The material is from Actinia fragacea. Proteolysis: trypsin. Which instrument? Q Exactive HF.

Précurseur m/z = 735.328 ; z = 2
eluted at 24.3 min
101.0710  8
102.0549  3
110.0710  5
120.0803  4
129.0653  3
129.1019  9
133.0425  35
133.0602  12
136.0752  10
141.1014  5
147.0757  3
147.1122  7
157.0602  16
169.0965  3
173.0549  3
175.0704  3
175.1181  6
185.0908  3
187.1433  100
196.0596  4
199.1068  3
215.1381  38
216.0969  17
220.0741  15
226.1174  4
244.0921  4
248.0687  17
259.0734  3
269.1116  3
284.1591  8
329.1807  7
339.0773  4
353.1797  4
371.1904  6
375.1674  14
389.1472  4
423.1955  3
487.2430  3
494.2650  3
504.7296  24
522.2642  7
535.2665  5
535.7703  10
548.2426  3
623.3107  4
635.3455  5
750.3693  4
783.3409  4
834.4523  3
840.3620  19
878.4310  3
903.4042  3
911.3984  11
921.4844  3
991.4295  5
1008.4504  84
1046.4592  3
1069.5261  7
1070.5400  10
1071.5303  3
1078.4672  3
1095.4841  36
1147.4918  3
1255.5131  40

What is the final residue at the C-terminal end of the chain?
The residue is serine (S).

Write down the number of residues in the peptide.
13 residues.

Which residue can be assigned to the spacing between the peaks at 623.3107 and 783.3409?
The interval measures 160.0302 and matches cysteine (C) with carbamidomethylation, residue mass 160.0306.

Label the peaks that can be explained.
  269.1116 y2 +YS
  623.3107 y5 +RPT
  783.3409 y6 +C[Carbamidomethyl]
  840.3620 y7 +G
  911.3984 y8 +A
  1008.4504 y9 +P
  504.7296 y9^2
  1095.4841 y10 +S
  548.2426 y10^2
  1255.5131 y11 +C[Carbamidomethyl]
  215.1381 b2 +TI
  375.1674 b3 +C[Carbamidomethyl]
  991.4295 y9-17
  187.1433 a2
  101.0710 AG-28 internal
  129.0653 AG internal
  141.1014 PA-28 internal
  169.0965 PA internal
  185.0908 SP internal
  199.1068 PT internal
  220.0741 C[Carbamidomethyl]S-28 internal
  226.1174 PAG internal
  248.0687 C[Carbamidomethyl]S internal
  133.0425 Imm-C(cam)
  136.0752 Imm-Y

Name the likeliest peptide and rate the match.
  TIC[Carbamidomethyl]SPAGC[Carbamidomethyl]RPTYS (0.99)

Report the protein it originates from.
Uncharacterized protein LOC116297518 (LOC116297518, A0A6P8I943, Actinia tenebrosa), residues 101 to 113.

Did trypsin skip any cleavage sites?
Count: 0.

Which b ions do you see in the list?
b2 and b3.

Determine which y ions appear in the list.
y2, y5, y6, y7, y8, y9, y10 and y11.